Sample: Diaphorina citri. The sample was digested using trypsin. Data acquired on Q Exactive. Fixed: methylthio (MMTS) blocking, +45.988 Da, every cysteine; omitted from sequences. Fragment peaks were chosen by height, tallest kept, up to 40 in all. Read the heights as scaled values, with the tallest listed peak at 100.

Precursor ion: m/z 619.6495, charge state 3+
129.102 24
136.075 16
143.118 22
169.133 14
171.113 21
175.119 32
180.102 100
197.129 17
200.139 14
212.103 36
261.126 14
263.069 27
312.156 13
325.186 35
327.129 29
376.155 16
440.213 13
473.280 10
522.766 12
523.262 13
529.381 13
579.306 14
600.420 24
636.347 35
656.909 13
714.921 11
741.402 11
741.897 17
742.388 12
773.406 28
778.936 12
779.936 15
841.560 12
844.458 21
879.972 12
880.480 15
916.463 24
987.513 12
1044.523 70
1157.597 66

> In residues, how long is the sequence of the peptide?
It has 16 residues.

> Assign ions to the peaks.
y1 (175.12), y4 (473.28), y5 (636.35), y6 (773.41), y7 (916.46), y9 (1044.52), y9++ (522.77), y10 (1157.60), y10++ (579.31), y13++ (741.40), b2 (261.13), b3 (376.16), b2-CH4SO (197.13), b3-CH4SO (312.16), int(PNI) (325.19), int(DPN) (327.13), int(DPNI) (440.21), immonium Y (136.08), y13++ M+1 (741.90)

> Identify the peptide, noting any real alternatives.
IM[Oxidation]DPNIIGAE[Methyl]HYNIAR
How sure: 0.90
Not ruled out: n/a

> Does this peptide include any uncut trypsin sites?
None.